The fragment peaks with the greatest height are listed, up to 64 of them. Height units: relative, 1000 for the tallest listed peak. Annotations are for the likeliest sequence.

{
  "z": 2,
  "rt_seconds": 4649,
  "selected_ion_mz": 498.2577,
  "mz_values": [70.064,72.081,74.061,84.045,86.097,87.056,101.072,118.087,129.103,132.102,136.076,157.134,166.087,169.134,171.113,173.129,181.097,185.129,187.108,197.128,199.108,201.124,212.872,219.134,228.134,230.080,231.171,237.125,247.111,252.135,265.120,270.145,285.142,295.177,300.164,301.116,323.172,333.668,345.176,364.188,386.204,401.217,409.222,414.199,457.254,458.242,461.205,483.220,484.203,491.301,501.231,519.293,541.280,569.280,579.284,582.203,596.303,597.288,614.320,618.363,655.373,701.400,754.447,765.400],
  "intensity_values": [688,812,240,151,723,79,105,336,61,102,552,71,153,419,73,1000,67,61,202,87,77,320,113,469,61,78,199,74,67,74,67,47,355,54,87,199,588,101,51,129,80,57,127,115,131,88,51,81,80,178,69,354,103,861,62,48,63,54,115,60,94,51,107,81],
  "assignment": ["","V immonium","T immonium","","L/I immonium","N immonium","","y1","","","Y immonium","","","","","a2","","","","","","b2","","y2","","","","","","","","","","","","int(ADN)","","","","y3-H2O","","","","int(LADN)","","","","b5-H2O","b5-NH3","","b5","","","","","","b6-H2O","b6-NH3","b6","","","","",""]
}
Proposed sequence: SLADNLYTV 98%
Mods: none | Calculated monoisotopic mass: 994.4971 Da | Mass error: +3.7 ppm | Matched intensity: 44% | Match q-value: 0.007 | Protein match: Tyrosine-protein kinase receptor TYRO3 (TYRO3, Q06418) | Location: 703-711 | Species: Homo sapiens | Order not shown by the fragments: S1-L2, A3-N5

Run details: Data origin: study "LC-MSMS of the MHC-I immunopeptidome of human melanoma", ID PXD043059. The sample was sourced from Homo sapiens. Recorded for this sample: extract: MHC class I immunoprecipitated peptides. The peptides went into the measurement without being digested by a protease. Instrument | orbitrap.